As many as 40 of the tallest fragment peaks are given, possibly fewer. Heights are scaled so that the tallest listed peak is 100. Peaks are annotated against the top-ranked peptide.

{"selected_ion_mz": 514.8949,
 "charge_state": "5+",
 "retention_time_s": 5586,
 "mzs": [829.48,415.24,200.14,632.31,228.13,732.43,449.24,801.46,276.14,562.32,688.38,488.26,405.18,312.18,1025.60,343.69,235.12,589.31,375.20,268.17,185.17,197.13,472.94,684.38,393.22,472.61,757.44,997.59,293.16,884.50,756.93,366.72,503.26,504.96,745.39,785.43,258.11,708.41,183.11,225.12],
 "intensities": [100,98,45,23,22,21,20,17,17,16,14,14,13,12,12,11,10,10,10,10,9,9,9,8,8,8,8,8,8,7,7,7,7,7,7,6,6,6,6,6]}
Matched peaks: y2 = 312.18, y3 = 449.24, y3(2+) = 225.12, y4 = 562.32, y6 = 732.43, y6(2+) = 366.72, y7 = 829.48, y7(2+) = 415.24, y9 = 1025.60, y13(2+) = 708.41, y13(3+) = 472.61, y14(2+) = 756.93, y14(3+) = 504.96, b2 = 228.13, b3 = 375.20, b4 = 503.26, b5 = 632.31, b6 = 745.39, a2 = 200.14, PV internal = 197.13, PH internal = 235.12, QE internal = 258.11, PGL internal = 268.17, FQ internal = 276.14, FQE internal = 405.18, PHGPV internal = 488.26, y13(3+)+i = 472.94, y14(2+)+i = 757.44
Sequence: NIFQELLVTPHGPVPVPGLIHHR (99%)
Chemical formula: C120H188N34O29
Precursor mass error: +3.9 ppm
Source protein: Eukaryotic translation initiation factor 4E transporter isoform X1 (eif4enif1, A0AC58JRD3)
Protein positions: 527-549
Precursor neutral mass: 2569.438 Da
Order taken from the database: N1-I2, L7-T9, H11-V14, P15-V16, G18-L19, H22-R23

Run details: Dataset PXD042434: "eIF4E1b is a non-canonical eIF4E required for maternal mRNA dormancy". Material from Danio rerio was analysed. The proteins had been digested by trypsin. Fragment ions were generated by HCD.